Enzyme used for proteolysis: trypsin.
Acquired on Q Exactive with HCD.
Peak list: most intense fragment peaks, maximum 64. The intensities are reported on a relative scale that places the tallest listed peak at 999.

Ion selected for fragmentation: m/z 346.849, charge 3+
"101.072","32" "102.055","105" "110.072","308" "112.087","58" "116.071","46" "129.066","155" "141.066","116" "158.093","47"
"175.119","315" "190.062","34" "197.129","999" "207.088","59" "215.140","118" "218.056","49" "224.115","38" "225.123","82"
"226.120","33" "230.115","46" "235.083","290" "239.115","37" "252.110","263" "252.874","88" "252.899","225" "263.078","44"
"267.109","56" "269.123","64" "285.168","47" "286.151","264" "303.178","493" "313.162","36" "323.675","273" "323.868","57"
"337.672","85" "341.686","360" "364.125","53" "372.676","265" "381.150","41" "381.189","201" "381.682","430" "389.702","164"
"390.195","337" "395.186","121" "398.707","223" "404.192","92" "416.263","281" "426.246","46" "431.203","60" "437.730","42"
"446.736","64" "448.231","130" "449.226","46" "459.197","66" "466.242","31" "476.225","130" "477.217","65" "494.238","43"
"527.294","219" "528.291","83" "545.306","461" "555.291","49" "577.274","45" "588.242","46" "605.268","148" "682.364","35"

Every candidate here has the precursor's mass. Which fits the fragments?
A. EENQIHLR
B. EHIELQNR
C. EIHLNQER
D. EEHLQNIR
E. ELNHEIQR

Option E, ELNHEIQR. A count of matched b and y ions gives 1 for A, 2 for B, 2 for C, 1 for D and 8 for E.

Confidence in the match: 0.99
Assignments:
175.12 → y1
303.18 → y2
416.26 → y3
545.31 → y4
682.36 → y5
341.69 → y5^2
398.71 → y6^2
494.24 → b4
158.09 → y1-NH3
285.17 → y2-H2O
286.15 → y2-NH3
527.29 → y4-H2O
389.70 → y6-H2O^2
390.20 → y6-NH3^2
446.74 → y7-NH3^2
225.12 → b2-H2O
476.23 → b4-H2O
605.27 → b5-H2O
102.06 → a1
215.14 → a2
466.24 → a4
224.12 → internal NH-CO
239.12 → internal HE-CO
252.11 → internal NH
267.11 → internal HE
381.15 → internal NHE
101.07 → imm. Q
110.07 → imm. H
112.09 → imm. R-NH3